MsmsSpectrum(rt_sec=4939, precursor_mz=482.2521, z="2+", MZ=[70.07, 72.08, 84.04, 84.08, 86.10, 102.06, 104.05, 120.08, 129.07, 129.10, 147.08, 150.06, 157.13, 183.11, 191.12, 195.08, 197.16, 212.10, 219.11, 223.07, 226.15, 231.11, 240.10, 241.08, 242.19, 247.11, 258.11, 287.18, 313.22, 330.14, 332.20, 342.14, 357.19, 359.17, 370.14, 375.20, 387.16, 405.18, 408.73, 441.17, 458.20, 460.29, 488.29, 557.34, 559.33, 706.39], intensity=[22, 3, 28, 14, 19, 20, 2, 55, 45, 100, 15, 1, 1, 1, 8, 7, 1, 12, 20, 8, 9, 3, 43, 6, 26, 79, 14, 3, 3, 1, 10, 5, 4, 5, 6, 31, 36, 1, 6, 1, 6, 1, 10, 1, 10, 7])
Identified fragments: y1 (150.06), y2 (247.11), y3 (375.20), y4 (488.29), y5 (559.33), y6 (706.39), b2 (258.11), b3 (405.18), y3-H2O (357.19), b2-H2O (240.10), b2-NH3 (241.08), b3-H2O (387.16), b4-H2O (458.20), a1 (102.06), internal FA-CO (191.12), internal FA (219.11), internal KP (226.15), internal LK (242.19), internal ALK (313.22), internal FAL (332.20), internal FALK (460.29), imm. P (70.07), imm. E-H2O (84.04), imm. K-NH3 (84.08), imm. L/I (86.10), imm. M (104.05), imm. F (120.08)
Top candidate: EQFALKPM
Match probability: 0.99
Other candidates: none found
Theoretical neutral mass: 962.4895 Da; Mass error: +0.1 ppm; Cleavages seen: 6 of 7; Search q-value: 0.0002; Protein: Threonine--tRNA ligase 1, cytoplasmic (Tars1, Q9D0R2); Residues: 403-410; Order not shown by the fragments: E1-Q2

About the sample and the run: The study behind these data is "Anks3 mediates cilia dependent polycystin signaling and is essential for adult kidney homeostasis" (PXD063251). Origin (species): Mus musculus. Experimental condition: strain: Pkd1 flox/flox; Pax8rtTA; TetOCre; material: primary kidney cell culture; extract: anti-Anks3 immunoprecipitate, 75 kDa gel band. Digestion protease: trypsin. Source instrument: Q Exactive Plus.